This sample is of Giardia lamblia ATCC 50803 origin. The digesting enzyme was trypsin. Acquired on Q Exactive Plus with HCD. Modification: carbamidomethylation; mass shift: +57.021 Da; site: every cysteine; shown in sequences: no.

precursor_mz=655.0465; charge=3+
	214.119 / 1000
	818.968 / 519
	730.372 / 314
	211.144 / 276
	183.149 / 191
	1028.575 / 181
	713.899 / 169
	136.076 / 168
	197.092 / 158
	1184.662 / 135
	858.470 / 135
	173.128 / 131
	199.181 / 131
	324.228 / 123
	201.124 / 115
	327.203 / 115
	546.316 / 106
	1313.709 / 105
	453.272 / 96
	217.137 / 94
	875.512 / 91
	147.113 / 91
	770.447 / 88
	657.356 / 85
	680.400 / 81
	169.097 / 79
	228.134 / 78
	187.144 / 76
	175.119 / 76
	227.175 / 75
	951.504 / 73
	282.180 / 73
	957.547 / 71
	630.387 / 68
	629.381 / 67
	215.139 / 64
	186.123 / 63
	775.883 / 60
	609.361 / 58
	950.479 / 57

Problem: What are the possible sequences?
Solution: VNLPLIEGVAVKPLGNSDK
Estimated confidence: 0.99

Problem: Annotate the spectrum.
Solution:
147.113 y1
730.372 y7
858.470 y8
957.547 y9
1028.575 y10
1184.662 y12
1313.709 y13
657.356 y13(2+)
713.899 y14(2+)
770.447 y15(2+)
818.968 y16(2+)
546.316 y16(3+)
875.512 y17(2+)
214.119 b2
327.203 b3
197.092 b2-NH3
186.123 a2
183.149 int. LP-CO
199.181 int. LI-CO
211.144 int. LP
227.175 int. LI
228.134 int. NL
324.228 int. LPL
453.272 int. PLIE
609.361 int. PLIEGV